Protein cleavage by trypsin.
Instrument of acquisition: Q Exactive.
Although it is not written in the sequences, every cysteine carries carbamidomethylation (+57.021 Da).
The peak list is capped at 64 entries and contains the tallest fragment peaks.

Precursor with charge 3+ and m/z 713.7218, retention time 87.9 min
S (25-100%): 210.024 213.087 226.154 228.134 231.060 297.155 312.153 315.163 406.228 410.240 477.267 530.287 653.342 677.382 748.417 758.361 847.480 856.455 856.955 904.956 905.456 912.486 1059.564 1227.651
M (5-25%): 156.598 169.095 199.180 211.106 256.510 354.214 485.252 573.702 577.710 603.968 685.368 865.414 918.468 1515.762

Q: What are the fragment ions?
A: 406.228 [y4]; 477.267 [y5 +A]; 677.382 [y7 +TV]; 748.417 [y8 +A]; 847.480 [y9 +V]; 1059.564 [y11 +PD]; 530.287 [y11++]; 1227.651 [y13 +PA]; 856.455 [y17++]; 228.134 [b2 +VQ]; 315.163 [b3 +S]; 912.486 [b8]; 211.106 [b2-NH3]; 297.155 [b3-H2O]; 410.240 [b4-H2O]; 169.095 [internal-PA]; 213.087 [internal-PD]; 226.154 [internal-PK]; 312.153 [internal-PDV]; 354.214 [internal-PKQ]; 485.252 [internal-PKQM]; 653.342 [internal-PKQMPA]; 856.955 [y17++ 13C]

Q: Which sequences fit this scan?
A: VQSIPKQMPAPDVATVAATSK
Estimated confidence: 0.99

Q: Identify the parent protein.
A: dihydrolipoyllysine-residue acetyltransferase (ECC02_005820, A0A7J6Y4U5, Trypanosoma cruzi), residues 208 to 228 (other genes whose proteins hold it: 1).

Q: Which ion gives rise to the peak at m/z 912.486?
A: The ion at m/z 912.486 is b8, corresponding to the first 8 residues (VQSIPKQM), charge 1+.